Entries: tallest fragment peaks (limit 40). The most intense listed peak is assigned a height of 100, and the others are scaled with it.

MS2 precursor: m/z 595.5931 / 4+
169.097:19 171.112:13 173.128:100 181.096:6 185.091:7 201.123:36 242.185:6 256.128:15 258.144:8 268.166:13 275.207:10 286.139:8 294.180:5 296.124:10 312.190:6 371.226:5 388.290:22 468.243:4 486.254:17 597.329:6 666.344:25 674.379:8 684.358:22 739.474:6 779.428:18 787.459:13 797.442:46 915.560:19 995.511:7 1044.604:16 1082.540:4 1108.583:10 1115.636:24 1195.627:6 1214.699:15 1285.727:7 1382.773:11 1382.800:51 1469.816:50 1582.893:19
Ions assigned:
275.207	y2
388.290	y3
674.379	y6
787.459	y7
915.560	y8
1044.604	y9
1115.636	y10
1214.699	y11
1285.727	y12
1382.800	y13
1469.816	y14
1582.893	y15
201.123	b2
258.144	b3
371.226	b4
486.254	b5
684.358	b7
797.442	b8
468.243	b5-H2O
666.344	b7-H2O
779.428	b8-H2O
173.128	a2
169.097	PA internal
171.112	GI internal
185.091	SP internal
242.185	KL internal
256.128	SPA internal
268.166	PAV internal
286.139	GID internal
294.180	PTL-H2O internal
312.190	PTL internal
Leading candidate: TVGIDPTLISPAVAEKLNGDIKK (secure, 99%)
Modifications: none
Elemental formula: C106H183N27O34
Calculated mass: 2378.3421 Da
Bond coverage: 17 of 22
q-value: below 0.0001
Residues whose order the peaks leave open: T1-V2, P6-T7, N18-D20

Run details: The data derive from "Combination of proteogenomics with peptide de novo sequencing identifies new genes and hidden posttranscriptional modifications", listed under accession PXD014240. The sample was prepared from Sordaria macrospora. Sample details: strain: R19027 (wild type); genotype: wild type; genome: PRJNA391581; material: mycelium; time: 7 days; medium: BMM liquid medium; method: trypsin digestion, pH 8. The peptides result from digestion with trypsin.